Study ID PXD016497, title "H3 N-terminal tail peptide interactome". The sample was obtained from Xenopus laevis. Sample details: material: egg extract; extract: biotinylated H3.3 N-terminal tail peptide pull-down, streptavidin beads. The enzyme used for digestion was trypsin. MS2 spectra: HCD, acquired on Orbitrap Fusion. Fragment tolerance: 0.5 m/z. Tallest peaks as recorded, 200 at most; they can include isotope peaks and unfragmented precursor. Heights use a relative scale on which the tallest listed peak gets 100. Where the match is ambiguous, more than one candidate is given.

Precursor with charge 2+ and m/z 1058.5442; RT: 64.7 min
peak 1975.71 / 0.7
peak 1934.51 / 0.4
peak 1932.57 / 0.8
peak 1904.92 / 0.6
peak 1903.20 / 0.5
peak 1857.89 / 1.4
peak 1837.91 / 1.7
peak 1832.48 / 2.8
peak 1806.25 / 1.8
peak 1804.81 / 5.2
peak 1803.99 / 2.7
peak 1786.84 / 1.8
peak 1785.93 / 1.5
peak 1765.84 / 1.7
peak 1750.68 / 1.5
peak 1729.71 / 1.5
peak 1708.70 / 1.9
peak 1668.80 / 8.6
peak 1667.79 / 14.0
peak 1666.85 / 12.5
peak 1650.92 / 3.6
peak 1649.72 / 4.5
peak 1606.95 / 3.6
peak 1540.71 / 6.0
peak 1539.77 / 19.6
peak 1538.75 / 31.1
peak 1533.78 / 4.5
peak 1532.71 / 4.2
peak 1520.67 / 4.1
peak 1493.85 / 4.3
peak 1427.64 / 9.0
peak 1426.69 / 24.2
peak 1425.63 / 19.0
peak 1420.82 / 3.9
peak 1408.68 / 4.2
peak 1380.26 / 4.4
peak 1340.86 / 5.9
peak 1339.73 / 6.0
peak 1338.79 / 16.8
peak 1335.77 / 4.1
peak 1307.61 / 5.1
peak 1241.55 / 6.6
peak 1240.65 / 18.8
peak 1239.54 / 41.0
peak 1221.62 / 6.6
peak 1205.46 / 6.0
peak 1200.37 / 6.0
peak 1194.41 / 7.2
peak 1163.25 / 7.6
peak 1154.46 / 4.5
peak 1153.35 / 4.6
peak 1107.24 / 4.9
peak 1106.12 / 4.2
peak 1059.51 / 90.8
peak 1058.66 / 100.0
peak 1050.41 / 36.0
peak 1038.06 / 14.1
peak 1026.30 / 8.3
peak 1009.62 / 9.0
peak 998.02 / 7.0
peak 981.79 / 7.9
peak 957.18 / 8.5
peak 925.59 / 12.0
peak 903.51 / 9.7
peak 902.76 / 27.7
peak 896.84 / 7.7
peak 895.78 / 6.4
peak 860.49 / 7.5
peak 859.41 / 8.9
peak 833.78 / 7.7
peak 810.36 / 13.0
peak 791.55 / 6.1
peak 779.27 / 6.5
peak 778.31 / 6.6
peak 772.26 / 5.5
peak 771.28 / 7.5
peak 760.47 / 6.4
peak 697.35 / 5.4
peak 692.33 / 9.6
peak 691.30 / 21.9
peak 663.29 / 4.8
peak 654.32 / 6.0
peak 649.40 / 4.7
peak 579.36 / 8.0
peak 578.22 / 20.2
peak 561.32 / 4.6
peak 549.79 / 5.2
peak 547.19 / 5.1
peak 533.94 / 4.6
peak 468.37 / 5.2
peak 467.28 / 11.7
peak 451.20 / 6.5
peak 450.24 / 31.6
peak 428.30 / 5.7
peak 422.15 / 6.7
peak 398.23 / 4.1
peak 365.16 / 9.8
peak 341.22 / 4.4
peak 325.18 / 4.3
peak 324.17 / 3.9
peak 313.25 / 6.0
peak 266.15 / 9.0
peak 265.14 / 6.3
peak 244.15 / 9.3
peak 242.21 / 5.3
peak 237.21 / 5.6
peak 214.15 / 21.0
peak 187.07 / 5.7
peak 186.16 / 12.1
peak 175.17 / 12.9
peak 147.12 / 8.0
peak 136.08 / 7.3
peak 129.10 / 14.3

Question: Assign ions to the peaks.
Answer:
- 1239.54: y11
- 1050.41: precursor-17^2+
- 450.24: b4
- 1538.75: y14
- 902.76: y16^2+
- 691.30: b6
- 214.15: b2
- 578.22: b5
- 1539.77: y14 13C
- 1425.63: y13
- 1240.65: y11 13C
- 1338.79: y12
- 1667.79: y15 13C
- 810.36: y7
- 175.17: y1
- 1666.85: y15
- 186.16: a2
- 692.33: b6 13C
- 244.15: y2-18
- 859.41: b8-18
- 579.36: b5 13C
- 136.08: Y immonium
- 422.15: a4
- 778.31: b7
- 1221.62: y11-18
- 451.20: b4 13C
- 760.47: b7-18
- 313.25: b3
- 1339.73: y12 13C
- 697.35: y6
- 663.29: a6
- 561.32: b5-17
- 1408.68: y13-17
- 1803.99: y16
- 1837.91: b17-17
- 1785.93: y16-18

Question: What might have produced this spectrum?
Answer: NVVHQLSVSLNDLYNGTSR
Probability: 0.99
Could also be: -

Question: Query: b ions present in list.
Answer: b2, b3, b4, b5, b6 and b7.